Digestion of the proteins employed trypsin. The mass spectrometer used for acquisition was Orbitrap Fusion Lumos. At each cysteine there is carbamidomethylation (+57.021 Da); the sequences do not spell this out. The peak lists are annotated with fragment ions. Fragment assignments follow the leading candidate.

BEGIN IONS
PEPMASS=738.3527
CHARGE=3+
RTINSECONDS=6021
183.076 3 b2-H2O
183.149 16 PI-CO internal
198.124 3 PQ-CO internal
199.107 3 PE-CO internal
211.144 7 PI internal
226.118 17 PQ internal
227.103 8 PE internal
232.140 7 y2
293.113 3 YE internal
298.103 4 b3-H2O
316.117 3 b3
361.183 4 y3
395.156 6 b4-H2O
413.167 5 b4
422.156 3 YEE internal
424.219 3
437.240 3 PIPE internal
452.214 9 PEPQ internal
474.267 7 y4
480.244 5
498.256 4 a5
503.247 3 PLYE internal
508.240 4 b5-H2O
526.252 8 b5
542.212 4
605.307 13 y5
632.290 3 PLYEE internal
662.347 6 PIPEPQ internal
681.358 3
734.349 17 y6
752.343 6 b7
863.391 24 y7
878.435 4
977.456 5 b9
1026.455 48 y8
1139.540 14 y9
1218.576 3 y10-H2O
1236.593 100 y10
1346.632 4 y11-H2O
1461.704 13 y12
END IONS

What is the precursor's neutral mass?
Applying (m/z − 1.00728) × 3 yields 2212.036 Da.

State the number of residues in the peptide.
19 amino acid residues.

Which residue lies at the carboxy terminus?
R (arginine).

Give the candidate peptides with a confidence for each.
EADPIPEPQPLYEEMLEGR
Confidence: high, 99%

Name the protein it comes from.
EF-hand domain-containing protein (g.40042, A0A1B6FG69, Cuerna arida), residues 144 to 162.